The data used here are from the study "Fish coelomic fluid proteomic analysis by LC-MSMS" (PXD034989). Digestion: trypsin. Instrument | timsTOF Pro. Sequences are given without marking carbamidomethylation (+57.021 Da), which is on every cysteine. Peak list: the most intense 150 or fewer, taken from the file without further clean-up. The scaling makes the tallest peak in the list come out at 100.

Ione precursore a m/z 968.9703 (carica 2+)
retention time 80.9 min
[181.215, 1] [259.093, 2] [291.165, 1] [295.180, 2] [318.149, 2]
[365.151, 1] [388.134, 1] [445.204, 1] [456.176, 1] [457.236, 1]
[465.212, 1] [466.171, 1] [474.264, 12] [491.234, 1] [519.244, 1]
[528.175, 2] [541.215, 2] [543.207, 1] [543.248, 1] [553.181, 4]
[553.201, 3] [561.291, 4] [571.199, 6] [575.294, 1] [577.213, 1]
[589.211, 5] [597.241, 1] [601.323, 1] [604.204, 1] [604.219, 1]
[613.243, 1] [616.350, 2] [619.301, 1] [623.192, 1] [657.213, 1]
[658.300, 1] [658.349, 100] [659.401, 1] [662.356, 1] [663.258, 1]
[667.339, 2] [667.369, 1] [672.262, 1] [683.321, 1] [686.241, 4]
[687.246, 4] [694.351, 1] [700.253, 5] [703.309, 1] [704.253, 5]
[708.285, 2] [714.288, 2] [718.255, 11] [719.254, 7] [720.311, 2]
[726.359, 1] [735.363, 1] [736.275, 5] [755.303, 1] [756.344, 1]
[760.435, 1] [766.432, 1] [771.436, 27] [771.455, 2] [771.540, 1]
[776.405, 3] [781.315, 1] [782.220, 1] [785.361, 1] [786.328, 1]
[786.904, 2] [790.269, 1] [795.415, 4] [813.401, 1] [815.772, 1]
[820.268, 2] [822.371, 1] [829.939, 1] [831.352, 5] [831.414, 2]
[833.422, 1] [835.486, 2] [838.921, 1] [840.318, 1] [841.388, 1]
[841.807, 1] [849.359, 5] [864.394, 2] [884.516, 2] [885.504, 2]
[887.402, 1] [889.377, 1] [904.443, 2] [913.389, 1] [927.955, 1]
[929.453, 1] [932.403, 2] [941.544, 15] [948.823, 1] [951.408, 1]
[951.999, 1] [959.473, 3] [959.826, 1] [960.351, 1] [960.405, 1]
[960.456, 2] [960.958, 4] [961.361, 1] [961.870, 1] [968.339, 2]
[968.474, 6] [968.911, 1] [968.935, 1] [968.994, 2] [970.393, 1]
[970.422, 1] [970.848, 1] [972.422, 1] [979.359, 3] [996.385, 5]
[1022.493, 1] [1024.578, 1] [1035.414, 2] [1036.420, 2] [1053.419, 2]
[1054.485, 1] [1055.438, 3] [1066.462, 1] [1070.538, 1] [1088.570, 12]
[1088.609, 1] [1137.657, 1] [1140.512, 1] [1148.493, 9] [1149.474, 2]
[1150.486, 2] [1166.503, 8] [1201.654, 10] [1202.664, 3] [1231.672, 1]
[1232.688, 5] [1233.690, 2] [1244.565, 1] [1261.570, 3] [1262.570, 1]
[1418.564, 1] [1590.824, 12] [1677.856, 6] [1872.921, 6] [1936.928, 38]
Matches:
1. EEENSFLM[Oxidation]GLLPSPTTR (0.99)
Theoretical neutral mass: 1935.9248 Da | Bonds covered: 12 of 16 | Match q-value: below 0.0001
Assignments: 474.26 (y4); 561.29 (y5 +S); 658.35 (y6 +P); 771.44 (y7 +L); 884.52 (y8 +L); 941.54 (y9 +G); 1088.57 (y10 +M[Oxidation]); 1201.65 (y11 +L); 601.32 (y11(2+)); 904.44 (y16(2+)); 259.09 (b2 +EE); 388.13 (b3 +E); 589.21 (b5 +NS); 736.28 (b6 +F); 849.36 (b7 +L); 996.39 (b8 +M[Oxidation]); 1053.42 (b9 +G); 1166.50 (b10 +L); 457.24 (y4-17); 1024.58 (y10-64); 1137.66 (y11-64); 831.41 (y15-17(2+)); 571.20 (b5-18); 718.26 (b6-18); 831.35 (b7-18); 979.36 (b8-17); 1035.41 (b9-18); 1148.49 (b10-18); 1149.47 (b10-17); 1261.57 (b11-18); 708.29 (a6); 960.46 (p-17(2+)); 1936.93 (p); 318.15 (int(LM[Oxidation]G)); 465.21 (int(FLM[Oxidation]G)); 719.25 (b6-18 iso1); 960.96 (p-17(2+) iso1); 1036.42 (b9-18 iso1); 1150.49 (b10-17 iso1); 1202.66 (y11 iso1); 1262.57 (b11-18 iso1)